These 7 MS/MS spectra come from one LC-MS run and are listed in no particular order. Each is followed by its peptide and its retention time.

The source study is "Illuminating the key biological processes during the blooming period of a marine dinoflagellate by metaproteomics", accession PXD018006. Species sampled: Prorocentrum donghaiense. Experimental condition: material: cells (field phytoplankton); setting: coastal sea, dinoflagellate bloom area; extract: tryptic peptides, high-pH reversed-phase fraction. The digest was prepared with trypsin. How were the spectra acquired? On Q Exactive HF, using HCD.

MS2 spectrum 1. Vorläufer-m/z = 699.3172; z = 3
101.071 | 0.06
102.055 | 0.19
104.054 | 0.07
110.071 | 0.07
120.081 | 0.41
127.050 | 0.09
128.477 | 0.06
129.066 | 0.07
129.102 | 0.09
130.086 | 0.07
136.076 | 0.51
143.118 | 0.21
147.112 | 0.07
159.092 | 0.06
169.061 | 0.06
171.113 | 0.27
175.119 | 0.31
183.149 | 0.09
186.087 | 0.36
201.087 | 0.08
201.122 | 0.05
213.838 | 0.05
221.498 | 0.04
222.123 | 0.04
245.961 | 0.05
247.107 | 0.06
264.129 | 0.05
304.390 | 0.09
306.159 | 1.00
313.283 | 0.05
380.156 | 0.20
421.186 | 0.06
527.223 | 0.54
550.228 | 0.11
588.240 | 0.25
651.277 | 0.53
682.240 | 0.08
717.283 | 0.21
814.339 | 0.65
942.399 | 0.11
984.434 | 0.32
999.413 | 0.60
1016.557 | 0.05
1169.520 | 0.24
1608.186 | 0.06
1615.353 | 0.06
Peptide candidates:
1) EPGNFGDPLGLGQYTEDMR, very high, 99%
Fragment annotation: y1 at 175.12, y2 at 306.16, y3 at 421.19, y4 at 550.23, y5 at 651.28, y7 at 942.40, y8 at 999.41, y10 at 1169.52, b7 at 717.28, b8 at 814.34, b10 at 984.43, b4-H2O at 380.16, b5-H2O at 527.22, a1 at 102.06, internal LG-CO at 143.12, internal LG at 171.11, internal GQ at 186.09, internal PGNFGD at 588.24, imm. Q at 101.07, imm. M at 104.05, imm. F at 120.08, imm. Y at 136.08
RT (min): 48.3

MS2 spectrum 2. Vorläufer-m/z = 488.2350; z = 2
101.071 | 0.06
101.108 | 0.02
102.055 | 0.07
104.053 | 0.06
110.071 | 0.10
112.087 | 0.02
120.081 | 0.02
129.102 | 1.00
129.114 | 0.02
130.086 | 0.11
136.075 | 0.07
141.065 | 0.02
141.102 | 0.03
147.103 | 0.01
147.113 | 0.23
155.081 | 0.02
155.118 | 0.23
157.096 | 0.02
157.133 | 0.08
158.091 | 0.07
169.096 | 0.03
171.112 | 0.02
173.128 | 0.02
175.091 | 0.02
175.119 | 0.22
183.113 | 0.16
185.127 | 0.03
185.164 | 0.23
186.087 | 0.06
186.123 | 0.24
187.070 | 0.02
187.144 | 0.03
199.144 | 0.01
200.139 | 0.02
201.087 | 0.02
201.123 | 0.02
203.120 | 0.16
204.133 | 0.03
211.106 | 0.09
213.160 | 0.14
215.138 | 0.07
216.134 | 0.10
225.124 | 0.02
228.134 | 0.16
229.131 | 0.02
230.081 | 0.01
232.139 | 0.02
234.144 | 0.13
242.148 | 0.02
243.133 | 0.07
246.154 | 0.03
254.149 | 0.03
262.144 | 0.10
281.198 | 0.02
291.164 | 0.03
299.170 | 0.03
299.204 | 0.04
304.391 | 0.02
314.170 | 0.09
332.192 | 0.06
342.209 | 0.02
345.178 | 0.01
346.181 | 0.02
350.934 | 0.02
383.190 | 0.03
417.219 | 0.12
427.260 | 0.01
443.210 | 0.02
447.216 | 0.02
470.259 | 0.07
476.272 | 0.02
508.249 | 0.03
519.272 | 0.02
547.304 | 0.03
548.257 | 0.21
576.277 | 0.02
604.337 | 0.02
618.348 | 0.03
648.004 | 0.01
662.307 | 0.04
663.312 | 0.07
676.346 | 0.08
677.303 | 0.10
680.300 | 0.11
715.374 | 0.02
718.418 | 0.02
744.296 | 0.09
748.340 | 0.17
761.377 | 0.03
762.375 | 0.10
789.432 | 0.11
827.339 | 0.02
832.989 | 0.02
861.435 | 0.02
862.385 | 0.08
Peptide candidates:
1) LNAEMANGR, very high, 99%
Fragment annotation: y1 at 175.12, y2 at 232.14, y3 at 346.18, y4 at 417.22, y5 at 548.26, y6 at 677.30, y7 at 748.34, y8 at 862.39, b2 at 228.13, b3 at 299.17, y1-NH3 at 158.09, b2-NH3 at 211.11, a2 at 200.14, imm. E at 102.06, imm. M at 104.05, imm. R-NH3 at 112.09, imm. R at 129.11
RT (min): 15.1

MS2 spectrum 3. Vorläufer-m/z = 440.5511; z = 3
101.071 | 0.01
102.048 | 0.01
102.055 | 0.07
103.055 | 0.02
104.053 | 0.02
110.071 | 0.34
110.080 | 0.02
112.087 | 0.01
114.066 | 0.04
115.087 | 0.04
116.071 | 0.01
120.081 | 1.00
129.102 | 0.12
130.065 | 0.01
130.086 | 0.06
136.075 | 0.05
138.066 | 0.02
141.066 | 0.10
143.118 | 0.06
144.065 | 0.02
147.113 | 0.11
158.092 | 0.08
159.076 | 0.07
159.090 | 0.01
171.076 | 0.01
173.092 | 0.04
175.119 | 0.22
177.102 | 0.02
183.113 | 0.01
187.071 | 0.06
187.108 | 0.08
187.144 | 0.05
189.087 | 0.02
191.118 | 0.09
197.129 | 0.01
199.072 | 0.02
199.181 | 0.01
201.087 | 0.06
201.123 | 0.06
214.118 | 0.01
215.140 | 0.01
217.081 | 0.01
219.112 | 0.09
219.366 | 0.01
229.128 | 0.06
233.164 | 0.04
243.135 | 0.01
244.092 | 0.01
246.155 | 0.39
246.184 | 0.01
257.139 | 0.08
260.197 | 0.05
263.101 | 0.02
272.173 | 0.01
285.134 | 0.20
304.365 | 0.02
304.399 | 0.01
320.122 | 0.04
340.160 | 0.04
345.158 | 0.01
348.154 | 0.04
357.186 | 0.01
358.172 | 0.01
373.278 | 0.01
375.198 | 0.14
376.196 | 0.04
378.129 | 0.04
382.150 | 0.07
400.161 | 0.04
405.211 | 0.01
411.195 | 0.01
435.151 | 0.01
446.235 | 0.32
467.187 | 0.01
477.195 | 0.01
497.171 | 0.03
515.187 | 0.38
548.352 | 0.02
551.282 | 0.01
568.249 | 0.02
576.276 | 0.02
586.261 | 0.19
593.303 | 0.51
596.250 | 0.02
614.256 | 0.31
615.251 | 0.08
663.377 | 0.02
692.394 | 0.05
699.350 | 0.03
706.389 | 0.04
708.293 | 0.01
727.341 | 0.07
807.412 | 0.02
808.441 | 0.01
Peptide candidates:
1) HFDDVIFAEAR, very high, 99%
Fragment annotation: y1 at 175.12, y2 at 246.16, y3 at 375.20, y4 at 446.24, y5 at 593.30, y6 at 706.39, b2 at 285.13, b3 at 400.16, b4 at 515.19, b5 at 614.26, b6 at 727.34, y1-NH3 at 158.09, y2-NH3 at 229.13, y3-H2O at 357.19, y3-NH3 at 358.17, y5-NH3 at 576.28, b3-H2O at 382.15, b5-H2O at 596.25, a2 at 257.14, a5 at 586.26, internal AE-CO at 173.09, internal FA-CO at 191.12, internal AE at 201.09, internal FA at 219.11, internal FD at 263.10, internal FAE at 348.15, internal FDD at 378.13, internal FDDV at 477.20, imm. E at 102.06, imm. H at 110.07, imm. R-NH3 at 112.09, imm. F at 120.08
RT (min): 36.1

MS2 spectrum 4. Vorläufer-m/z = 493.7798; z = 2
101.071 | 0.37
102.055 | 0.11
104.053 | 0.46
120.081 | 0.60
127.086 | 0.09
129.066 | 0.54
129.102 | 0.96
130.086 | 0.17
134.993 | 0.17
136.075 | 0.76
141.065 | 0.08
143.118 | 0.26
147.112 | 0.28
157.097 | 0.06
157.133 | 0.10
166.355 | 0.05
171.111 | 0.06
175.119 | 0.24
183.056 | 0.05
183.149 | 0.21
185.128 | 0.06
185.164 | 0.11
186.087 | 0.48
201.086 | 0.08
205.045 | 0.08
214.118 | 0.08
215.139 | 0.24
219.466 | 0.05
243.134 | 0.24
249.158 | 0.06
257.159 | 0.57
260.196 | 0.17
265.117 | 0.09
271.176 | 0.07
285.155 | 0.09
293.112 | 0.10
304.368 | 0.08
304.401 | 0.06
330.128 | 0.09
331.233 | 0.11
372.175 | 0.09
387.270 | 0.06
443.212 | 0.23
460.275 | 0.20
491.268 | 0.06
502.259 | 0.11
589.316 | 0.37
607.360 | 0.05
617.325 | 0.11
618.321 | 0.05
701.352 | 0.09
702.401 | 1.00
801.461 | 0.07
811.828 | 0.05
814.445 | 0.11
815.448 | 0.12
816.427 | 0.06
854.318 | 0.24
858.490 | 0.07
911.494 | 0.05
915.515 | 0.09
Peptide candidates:
1) AGGVLEEALK, very high, 99%
Fragment annotation: y1 at 147.11, y2 at 260.20, y3 at 331.23, y4 at 460.28, y5 at 589.32, y6 at 702.40, y7 at 801.46, y8 at 858.49, y9 at 915.52, b2 at 129.07, b3 at 186.09, b4 at 285.16, y1-H2O at 129.10, y1-NH3 at 130.09, a2 at 101.07, a4 at 257.16, internal GGV at 214.12, internal EEA at 330.13, internal LEE at 372.18, internal LEEA at 443.21, imm. E at 102.06
RT (min): 30.6

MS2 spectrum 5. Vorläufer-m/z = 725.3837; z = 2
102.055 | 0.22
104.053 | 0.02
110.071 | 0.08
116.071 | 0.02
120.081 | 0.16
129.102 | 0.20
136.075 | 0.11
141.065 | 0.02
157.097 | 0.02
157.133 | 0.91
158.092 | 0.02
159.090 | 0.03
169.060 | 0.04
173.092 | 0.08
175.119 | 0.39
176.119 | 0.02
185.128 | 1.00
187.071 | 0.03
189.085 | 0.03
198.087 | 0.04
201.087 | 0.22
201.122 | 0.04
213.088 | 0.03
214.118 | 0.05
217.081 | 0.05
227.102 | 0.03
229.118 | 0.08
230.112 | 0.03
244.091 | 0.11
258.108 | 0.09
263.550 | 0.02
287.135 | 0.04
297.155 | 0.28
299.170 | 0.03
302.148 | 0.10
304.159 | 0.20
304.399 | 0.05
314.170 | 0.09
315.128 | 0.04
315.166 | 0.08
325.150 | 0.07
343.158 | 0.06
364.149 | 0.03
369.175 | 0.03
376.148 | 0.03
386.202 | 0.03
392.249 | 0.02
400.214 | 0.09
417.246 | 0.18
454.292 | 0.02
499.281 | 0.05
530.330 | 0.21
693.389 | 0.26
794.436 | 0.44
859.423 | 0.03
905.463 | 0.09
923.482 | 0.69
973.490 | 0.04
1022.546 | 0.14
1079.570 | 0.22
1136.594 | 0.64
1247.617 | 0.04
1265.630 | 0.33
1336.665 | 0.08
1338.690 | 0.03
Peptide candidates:
1) LAEGGVETYLIER, very high, 99%
Fragment annotation: y1 at 175.12, y2 at 304.16, y3 at 417.25, y4 at 530.33, y5 at 693.39, y6 at 794.44, y7 at 923.48, y8 at 1022.55, y9 at 1079.57, y10 at 1136.59, y11 at 1265.63, y12 at 1336.67, b2 at 185.13, b3 at 314.17, y1-NH3 at 158.09, y2-NH3 at 287.14, y3-NH3 at 400.21, y7-H2O at 905.46, y11-H2O at 1247.62, a2 at 157.13, internal GV-CO at 129.10, internal GV at 157.10, internal EG-H2O at 169.06, internal AE-CO at 173.09, internal EG at 187.07, internal AE at 201.09, internal VE-CO at 201.12, internal GGV at 214.12, internal VE at 229.12, internal EGG at 244.09, internal AEG at 258.11, internal AEGG at 315.13, internal EGGV at 343.16, imm. E at 102.06, imm. Y at 136.08
RT (min): 38.0

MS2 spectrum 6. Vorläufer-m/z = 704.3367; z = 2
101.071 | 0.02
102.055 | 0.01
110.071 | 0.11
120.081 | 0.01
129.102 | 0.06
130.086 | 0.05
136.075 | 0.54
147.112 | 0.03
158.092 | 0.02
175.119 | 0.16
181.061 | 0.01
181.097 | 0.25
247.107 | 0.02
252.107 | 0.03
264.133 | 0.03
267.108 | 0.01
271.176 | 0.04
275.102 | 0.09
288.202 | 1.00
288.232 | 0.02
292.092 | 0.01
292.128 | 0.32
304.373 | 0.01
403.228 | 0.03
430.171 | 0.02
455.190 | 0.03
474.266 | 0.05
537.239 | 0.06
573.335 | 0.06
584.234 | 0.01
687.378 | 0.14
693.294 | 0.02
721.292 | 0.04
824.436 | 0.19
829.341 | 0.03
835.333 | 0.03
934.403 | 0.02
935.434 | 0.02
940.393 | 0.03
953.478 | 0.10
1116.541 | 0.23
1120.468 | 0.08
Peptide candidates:
1) YQYEHNVADLR, very high, 99%
Fragment annotation: y1 at 175.12, y2 at 288.20, y3 at 403.23, y4 at 474.27, y5 at 573.34, y6 at 687.38, y7 at 824.44, y8 at 953.48, y9 at 1116.54, b2 at 292.13, b3 at 455.19, b4 at 584.23, b5 at 721.29, b6 at 835.33, b7 at 934.40, b9 at 1120.47, y1-NH3 at 158.09, y2-NH3 at 271.18, b2-NH3 at 275.10, a2 at 264.13, a5 at 693.29, internal HN at 252.11, internal EH at 267.11, internal YEH at 430.17, imm. Q at 101.07, imm. E at 102.06, imm. H at 110.07, imm. Y at 136.08
RT (min): 23.3

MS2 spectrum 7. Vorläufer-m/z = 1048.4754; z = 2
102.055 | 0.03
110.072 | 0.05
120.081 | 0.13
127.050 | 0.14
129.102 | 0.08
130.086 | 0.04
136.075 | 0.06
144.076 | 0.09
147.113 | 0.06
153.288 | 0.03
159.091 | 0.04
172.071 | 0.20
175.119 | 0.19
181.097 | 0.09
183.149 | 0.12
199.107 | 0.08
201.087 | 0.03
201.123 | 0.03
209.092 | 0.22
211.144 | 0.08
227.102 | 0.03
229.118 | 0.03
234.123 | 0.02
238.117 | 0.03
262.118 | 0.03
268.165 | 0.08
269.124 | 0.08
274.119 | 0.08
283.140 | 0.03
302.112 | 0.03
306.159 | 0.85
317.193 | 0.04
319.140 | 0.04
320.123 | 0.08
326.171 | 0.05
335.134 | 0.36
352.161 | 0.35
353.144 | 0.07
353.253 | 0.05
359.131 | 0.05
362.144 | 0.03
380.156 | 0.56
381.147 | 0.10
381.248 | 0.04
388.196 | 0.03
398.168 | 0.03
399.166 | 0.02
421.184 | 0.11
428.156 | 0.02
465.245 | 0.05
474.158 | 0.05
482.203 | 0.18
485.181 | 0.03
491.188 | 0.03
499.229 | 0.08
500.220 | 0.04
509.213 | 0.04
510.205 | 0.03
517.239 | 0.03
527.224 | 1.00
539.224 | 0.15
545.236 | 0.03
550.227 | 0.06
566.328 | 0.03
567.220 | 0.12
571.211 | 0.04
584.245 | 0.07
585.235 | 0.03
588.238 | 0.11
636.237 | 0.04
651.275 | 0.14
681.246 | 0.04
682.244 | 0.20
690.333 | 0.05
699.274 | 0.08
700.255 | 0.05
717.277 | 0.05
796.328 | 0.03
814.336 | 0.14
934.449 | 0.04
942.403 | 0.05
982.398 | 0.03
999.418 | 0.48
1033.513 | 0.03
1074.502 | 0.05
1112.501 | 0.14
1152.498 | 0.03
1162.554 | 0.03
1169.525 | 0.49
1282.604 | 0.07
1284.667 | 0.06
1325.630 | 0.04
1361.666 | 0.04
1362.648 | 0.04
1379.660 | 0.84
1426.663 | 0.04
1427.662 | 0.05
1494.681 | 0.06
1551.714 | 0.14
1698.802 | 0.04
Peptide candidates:
1) EPGNFGDPLGLGQYTEDMR, very high, 99%
Fragment annotation: y1 at 175.12, y2 at 306.16, y3 at 421.18, y4 at 550.23, y5 at 651.28, y7 at 942.40, y8 at 999.42, y9 at 1112.50, y10 at 1169.53, y12 at 1379.66, y12²⁺ at 690.33, y13 at 1494.68, y14 at 1551.71, b2 at 227.10, b4 at 398.17, b5 at 545.24, b7 at 717.28, b8 at 814.34, b13 at 1282.60, y8-NH3 at 982.40, y10-NH3 at 1152.50, b2-H2O at 209.09, b4-H2O at 380.16, b5-H2O at 527.22, b6-H2O at 584.25, b7-H2O at 699.27, b7-NH3 at 700.26, b8-H2O at 796.33, b14-H2O at 1427.66, a1 at 102.06, a2 at 199.11, a5 at 517.24, internal GN-CO at 144.08, internal GN at 172.07, internal PL-CO at 183.15, internal PL at 211.14, internal NF-CO at 234.12, internal NF at 262.12, internal PLG at 268.17, internal PGN at 269.12, internal GNF at 319.14, internal FGD at 320.12, internal DPL at 326.17, internal PLGL at 381.25, internal PLGLGQ at 566.33, internal PGNFGD at 588.24, imm. F at 120.08, imm. Y at 136.08
RT (min): 48.1